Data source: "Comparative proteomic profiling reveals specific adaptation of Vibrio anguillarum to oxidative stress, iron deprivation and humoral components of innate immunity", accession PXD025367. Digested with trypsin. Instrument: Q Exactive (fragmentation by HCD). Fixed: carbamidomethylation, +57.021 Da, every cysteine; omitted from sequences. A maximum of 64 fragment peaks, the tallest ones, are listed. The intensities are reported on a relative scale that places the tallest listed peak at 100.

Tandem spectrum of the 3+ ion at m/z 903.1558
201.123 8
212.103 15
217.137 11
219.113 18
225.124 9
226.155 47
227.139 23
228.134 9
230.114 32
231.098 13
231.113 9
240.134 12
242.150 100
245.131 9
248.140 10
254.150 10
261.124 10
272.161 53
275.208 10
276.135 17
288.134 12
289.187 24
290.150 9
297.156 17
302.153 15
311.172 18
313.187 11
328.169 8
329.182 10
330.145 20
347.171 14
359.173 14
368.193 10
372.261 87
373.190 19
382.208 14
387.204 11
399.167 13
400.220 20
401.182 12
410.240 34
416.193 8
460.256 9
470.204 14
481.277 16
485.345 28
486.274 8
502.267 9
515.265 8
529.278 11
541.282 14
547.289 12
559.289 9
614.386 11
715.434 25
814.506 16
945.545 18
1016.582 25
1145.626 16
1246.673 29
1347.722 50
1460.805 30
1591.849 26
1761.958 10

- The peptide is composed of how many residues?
  26 residues in total.

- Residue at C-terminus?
  Lysine, i.e. K.

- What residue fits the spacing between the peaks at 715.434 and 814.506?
  A difference of 99.072 is observed; it matches valine (V), residue mass 99.068.

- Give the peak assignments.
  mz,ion
275.208,y2 +KK
372.261,y3 +P
485.345,y4 +L
614.386,y5 +E
715.434,y6 +T
814.506,y7 +V
945.545,y8 +M
1016.582,y9 +A
1145.626,y10 +E
1246.673,y11 +T
1347.722,y12 +T
1460.805,y13 +I
1591.849,y14 +M
1761.958,y16 +GL
272.161,b3 +SAL
400.220,b4 +Q
547.289,b5 +F
254.150,b3-18
382.208,b4-18
529.278,b5-18
201.123,int. VT
212.103,int. AAS-18
217.137,int. LM-28
219.113,int. FA
226.155,int. PK
228.134,int. VAG
230.114,int. AAS
231.098,int. TE
242.150,int. LQ
245.131,int. LM
248.140,int. QF-28
276.135,int. QF
290.150,int. FAA
302.153,int. GLM
313.187,int. ALQ
329.182,int. AASV
347.171,int. QFA
373.190,int. AGLM
460.256,int. ALQF

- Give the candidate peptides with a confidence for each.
  SALQFAASVAGLMITTEAMVTELPKK
Est. probability: 0.99
Could also be: n/a

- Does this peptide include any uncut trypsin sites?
  The number of missed sites is 1: after K25.

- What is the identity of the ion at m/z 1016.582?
  At m/z 1016.582: y9, corresponding to the last 9 residues (AMVTELPKK), charge 1+.